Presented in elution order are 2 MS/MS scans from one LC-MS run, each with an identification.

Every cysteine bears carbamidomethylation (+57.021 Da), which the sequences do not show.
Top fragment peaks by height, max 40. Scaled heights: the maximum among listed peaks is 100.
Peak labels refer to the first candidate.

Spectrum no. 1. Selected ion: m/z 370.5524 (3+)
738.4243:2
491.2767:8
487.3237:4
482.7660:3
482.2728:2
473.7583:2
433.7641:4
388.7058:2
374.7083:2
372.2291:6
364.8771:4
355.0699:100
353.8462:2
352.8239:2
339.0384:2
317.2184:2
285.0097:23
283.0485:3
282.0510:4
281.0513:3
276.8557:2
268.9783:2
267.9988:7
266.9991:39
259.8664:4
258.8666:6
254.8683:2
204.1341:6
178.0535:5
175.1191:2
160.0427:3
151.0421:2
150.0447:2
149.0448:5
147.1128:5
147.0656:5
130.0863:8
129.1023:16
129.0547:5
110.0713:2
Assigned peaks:
immonium H: 110.0713
y1-H2O: 129.1023
y1-NH3: 130.0863
y1: 147.1128
y2: 204.1341
y3: 317.2184
parent-NH3³⁺: 364.8771
b7-NH3²⁺: 388.7058
y8²⁺: 433.7641
b9-NH3²⁺: 473.7583
b9²⁺: 482.2728
y9-NH3²⁺: 482.7660
y5: 487.3237
y9²⁺: 491.2767
y7: 738.4243
Proposed sequence: KN(deam)KNHGILGK, 99%
Precursor mass error: +0.1 ppm | Intensity explained: 23% | Cleavages seen: 7 of 9 | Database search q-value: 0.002 | Observed mass: 1108.635 Da | Order not fixed by the main ion series: N4-H5, G6-I7

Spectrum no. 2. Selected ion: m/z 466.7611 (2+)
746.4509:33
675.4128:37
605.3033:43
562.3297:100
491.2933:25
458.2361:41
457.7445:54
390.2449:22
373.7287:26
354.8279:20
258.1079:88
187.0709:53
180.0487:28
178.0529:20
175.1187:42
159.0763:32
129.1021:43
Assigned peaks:
a2: 159.0763
y1: 175.1187
b2: 187.0709
b3: 258.1079
y7²⁺: 373.7287
y3: 390.2449
y4: 491.2933
y5: 562.3297
y6: 675.4128
y7: 746.4509
Proposed sequence: GEALATSKR, 99%
Precursor mass error: -1.1 ppm | Intensity explained: 65% | Cleavages seen: 6 of 8 | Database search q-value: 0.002 | Observed mass: 931.508 Da | Order not fixed by the main ion series: G1-E2, S7-K8

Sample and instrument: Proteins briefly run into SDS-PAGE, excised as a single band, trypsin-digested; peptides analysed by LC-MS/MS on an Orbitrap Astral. Sample details: material: biological traces on historical clothing; extract: SDS-PAGE single band, trypsin digest. The peptides result from digestion with trypsin. Instrument = Orbitrap Astral.